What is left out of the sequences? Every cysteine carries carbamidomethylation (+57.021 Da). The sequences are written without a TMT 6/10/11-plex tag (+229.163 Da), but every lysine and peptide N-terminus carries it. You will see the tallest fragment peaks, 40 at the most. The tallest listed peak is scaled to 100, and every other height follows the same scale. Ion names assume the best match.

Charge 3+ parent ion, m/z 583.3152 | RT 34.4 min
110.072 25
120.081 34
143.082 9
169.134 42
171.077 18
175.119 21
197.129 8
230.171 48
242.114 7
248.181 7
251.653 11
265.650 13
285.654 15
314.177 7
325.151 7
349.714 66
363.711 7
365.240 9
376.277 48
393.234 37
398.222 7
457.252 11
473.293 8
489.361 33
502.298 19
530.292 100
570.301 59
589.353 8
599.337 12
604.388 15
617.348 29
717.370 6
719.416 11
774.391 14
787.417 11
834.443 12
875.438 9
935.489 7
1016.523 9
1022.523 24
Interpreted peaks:
mz,ion
110.072,immonium H
169.134,internal PV-CO
197.129,internal PV
230.171,cleaved tag
265.650,b(2)++
314.177,b(3)++
363.711,b(4)++
365.240,a(1)
376.277,y(1)
393.234,b(1)
398.222,b(5)-H2O++
489.361,y(2)
502.298,a(2)
530.292,b(2)
604.388,y(3)
719.416,y(4)
834.443,y(5)
935.489,y(6)
1022.523,y(7)
Sequence: YHPVSTDN(deam)DIK
Conf.: 0.99
Mods: deamidation on N8
Molecular formula: C72[13C]8H124N16[15N]2O25
Monoisotopic mass: 1746.9194 Da
Precursor error: +2.5 ppm
Bond coverage: 10 of 10
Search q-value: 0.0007

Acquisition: Derived from Oreochromis niloticus niloticus. Sample details: fraction: 5. Protease used: trypsin. The spectra come from Q Exactive, and fragmentation was by HCD.